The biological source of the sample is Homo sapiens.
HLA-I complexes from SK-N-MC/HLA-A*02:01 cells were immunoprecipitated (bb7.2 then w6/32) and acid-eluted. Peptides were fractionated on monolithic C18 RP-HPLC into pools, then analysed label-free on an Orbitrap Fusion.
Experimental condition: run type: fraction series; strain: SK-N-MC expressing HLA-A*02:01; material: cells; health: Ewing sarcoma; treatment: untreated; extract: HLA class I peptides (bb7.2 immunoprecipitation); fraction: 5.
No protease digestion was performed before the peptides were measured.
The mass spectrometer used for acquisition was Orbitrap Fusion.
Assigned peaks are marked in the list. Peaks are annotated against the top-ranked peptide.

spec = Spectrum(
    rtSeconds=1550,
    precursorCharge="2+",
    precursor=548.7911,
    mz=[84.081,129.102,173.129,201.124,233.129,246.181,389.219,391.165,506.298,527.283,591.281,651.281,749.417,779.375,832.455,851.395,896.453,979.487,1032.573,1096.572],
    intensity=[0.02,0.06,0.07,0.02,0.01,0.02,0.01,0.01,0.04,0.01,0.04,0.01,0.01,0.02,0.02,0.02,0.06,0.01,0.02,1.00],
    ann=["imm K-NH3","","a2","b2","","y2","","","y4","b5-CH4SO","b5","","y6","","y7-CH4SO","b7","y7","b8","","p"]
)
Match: TVM(ox)KDPYKV, probability 99%
Mods: oxidation on M3; Formula: C49H81N11O15S; Calculated mass: 1095.5634 Da